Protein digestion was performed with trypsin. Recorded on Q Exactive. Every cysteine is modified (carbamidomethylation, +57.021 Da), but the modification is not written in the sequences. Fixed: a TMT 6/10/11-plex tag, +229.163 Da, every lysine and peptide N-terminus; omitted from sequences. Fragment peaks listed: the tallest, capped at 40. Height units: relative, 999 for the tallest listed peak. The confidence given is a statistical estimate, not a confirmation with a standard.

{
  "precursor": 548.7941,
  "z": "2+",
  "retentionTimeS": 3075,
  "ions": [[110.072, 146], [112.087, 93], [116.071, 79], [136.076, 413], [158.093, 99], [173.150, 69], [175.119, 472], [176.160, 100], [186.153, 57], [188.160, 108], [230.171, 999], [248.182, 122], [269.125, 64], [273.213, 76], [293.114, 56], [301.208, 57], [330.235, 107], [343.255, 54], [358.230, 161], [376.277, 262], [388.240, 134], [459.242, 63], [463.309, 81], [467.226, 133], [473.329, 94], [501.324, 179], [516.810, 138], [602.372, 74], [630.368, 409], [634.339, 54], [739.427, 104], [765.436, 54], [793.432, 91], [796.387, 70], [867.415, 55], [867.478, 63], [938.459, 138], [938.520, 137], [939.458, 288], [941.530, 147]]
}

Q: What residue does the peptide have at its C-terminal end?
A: Arginine [R].

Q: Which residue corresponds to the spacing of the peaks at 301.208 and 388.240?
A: gap=87.032; residue=serine (S); residue mass=87.032

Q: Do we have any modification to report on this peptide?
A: No modifications to list.

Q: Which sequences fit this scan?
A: ASIEYER (almost certain, 99%)

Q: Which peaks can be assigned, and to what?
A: 230.17 -> whole tag, 175.12 -> y1, 136.08 -> Y immonium, 630.37 -> b4, 501.32 -> b3, 388.24 -> b2, 467.23 -> y3, 158.09 -> y1-NH3, 473.33 -> a3, 112.09 -> R-NH3 immonium, 793.43 -> b5, 273.21 -> a1, 602.37 -> a4, 796.39 -> y6, 301.21 -> b1, 765.44 -> a5

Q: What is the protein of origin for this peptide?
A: Mitochondrial outer membrane protein OM45 (OM45, P16547), residues 169 to 175.

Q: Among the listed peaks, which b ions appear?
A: b1, b2, b3, b4 and b5.

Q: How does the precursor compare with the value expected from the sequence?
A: That is an error of -2.4 ppm, since the calculated m/z is 548.7954.